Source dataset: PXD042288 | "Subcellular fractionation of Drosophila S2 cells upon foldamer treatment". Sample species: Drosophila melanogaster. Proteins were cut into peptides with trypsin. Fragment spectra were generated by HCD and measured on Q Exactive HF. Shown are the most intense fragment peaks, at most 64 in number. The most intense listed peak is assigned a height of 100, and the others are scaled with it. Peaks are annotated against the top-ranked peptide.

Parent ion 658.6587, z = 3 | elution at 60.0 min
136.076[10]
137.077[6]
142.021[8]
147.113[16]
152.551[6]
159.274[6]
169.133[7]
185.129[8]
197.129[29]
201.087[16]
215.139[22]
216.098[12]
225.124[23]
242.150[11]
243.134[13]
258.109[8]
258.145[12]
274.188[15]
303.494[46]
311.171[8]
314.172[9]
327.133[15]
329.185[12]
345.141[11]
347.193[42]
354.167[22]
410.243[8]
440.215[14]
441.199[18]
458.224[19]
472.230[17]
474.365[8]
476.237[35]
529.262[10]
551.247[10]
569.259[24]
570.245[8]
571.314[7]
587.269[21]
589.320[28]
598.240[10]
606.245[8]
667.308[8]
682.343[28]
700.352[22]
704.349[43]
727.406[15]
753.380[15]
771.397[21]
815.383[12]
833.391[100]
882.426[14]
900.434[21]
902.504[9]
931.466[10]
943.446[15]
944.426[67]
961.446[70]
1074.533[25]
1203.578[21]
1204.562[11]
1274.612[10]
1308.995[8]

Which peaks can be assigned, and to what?
147.113,y1+ +K
347.193,y3+ +AE
476.237,y4+ +E
589.320,y5+ +L
704.349,y6+ +D
833.391,y7+ +E
961.446,y8+ +Q
1074.533,y9+ +I
1203.578,y10+ +E
1274.612,y11+ +A
243.134,b2+ +EL
587.269,b5+ +ESQ
700.352,b6+ +L
771.397,b7+ +A
900.434,b8+ +E
258.145,y2-H2O+
329.185,y3-H2O+
458.224,y4-H2O+
571.314,y5-H2O+
815.383,y7-H2O+
943.446,y8-H2O+
944.426,y8-NH3+
529.262,y9-NH3++
225.124,b2-H2O+
354.167,b3-H2O+
441.199,b4-H2O+
569.259,b5-H2O+
570.245,b5-NH3+
682.343,b6-H2O+
753.380,b7-H2O+
882.426,b8-H2O+
215.139,a2+
185.129,int LA
201.087,int AE
216.098,int SQ
242.150,int QL
258.109,int QE
314.172,int LAE
327.133,int ESQ-H2O
345.141,int ESQ

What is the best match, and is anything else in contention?
ELESQLAEIQEDLEAEK
Confidence: confident

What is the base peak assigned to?
m/z 833.391, ion y7+, the last 7 residues (EDLEAEK), charge 1+.